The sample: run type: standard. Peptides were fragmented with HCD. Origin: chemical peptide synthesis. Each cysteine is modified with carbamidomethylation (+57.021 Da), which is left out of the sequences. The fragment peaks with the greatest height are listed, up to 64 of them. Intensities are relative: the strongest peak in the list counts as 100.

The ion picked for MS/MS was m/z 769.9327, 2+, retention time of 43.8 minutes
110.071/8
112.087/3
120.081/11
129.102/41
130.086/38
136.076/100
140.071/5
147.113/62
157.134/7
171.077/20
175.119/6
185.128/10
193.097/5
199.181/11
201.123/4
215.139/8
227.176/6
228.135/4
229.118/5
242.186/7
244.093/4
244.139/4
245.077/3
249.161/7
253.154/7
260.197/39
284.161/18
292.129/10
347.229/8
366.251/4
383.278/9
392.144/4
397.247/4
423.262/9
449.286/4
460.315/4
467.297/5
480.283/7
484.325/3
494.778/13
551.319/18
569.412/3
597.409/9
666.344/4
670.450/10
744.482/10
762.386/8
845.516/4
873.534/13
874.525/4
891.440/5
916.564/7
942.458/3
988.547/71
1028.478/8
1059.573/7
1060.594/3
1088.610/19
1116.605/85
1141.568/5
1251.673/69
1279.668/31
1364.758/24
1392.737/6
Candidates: {"LLRTLFEDAGYLK": "very high"}
Mods: none; Theoretical neutral mass: 1537.8504 Da; Mass error: +0.3 ppm; Explained intensity: 75%; Precursor neutral mass: 1537.851 Da
What each peak is: 136.076 imm(Y), 1116.605 b10, 988.547 b8, 1251.673 a11, 147.113 y1, 129.102 y1-H2O, 260.197 y2, 130.086 y1-NH3, 1279.668 b11, 1088.610 a10, 551.319 y5, 494.778 b8^2+, 199.181 a2, 120.081 imm(F), 292.129 AGY internal, 744.482 b6, 383.278 b3, 597.409 b5, 423.262 y3, 215.139 TL internal, 480.283 y4, 242.186 y2-H2O, 227.176 b2, 467.297 b4-NH3, 666.344 y6, 392.144 FED internal, 244.093 DAG internal, 366.251 b3-NH3, 245.077 ED internal, 569.412 a5, 942.458 y8, 112.087 imm(R-NH3), 484.325 b4